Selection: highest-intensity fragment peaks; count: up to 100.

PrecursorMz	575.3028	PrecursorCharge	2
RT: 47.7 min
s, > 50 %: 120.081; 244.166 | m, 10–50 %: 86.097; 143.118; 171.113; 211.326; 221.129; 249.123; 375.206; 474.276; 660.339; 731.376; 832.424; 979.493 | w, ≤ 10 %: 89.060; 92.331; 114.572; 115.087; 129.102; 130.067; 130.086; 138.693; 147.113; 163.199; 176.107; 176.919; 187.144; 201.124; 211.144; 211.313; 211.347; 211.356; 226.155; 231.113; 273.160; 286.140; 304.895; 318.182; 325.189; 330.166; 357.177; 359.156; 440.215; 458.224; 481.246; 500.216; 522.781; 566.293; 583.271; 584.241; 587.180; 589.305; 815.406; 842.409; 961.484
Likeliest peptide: GLFTAADVMPK, probability 0.99
Chemical formula: C52H84N12O15S
Monoisotopic mass: 1148.5900 Da
Error: +0.9 ppm
Share of listed intensity explained: 85%
Bonds covered: 9 of 10
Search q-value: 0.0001
Source protein: (S)-8-amino-7-oxononanoate synthase BioU (bioU, Q55650)
Organism: Synechocystis sp.
Neutral mass: 1148.591 Da
Residues the ladder does not order: G1-L2
Peak annotations: 120.081: Imm-F, 244.166: y2, 143.118: a2, 731.376: y7, 832.424: y8, 86.097: Imm-L/I, 660.339: y6, 171.113: b2, 221.129: int FT-CO, 979.493: y9, 474.276: y4, 249.123: int FT, 375.206: y3, 147.113: y1, 481.246: y9-H2O²⁺, 357.177: int AADV, 231.113: int FT-H2O, 318.182: b3, 226.155: y2-H2O, 589.305: y5, 129.102: y1-H2O, 359.156: int TAAD, 286.140: int ADV, 130.086: y1-NH3, 566.293: p-H2O²⁺, 961.484: y9-H2O

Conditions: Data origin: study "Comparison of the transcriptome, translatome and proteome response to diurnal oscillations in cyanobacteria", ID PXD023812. Organism: Synechocystis sp. PCC 6803 substr. GT-I. Recorded for this sample: strain: PCC 6803 substrain GT-I; material: cells; medium: BG-11; setting: turbidostat photobioreactor, artificial day-night light regime, 7% CO2. The protease used was trypsin. Instrument and fragmentation method: Q Exactive HF, HCD.